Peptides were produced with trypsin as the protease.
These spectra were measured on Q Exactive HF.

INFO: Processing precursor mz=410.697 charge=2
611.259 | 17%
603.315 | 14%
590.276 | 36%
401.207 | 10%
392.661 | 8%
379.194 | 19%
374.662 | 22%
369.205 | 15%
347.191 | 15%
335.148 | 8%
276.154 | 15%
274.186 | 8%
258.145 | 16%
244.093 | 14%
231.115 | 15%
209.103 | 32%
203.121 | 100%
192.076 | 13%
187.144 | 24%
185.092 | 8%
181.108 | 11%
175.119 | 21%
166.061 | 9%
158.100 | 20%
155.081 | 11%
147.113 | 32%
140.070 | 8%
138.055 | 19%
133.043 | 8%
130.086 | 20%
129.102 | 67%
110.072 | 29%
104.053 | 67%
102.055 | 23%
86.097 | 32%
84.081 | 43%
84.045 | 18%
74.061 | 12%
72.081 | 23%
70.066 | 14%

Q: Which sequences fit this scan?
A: {"MVNEAEK": "99%"}

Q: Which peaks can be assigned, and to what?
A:
a2	203.121
y1-H2O	129.102
Imm-M	104.053
Imm-K-NH3	84.081
y5	590.276
y1	147.113
Imm-E	102.055
Imm-V	72.081
y1-NH3	130.086
Imm-E-H2O	84.045
y2-H2O	258.145
y3	347.191
y2	276.154
b2	231.115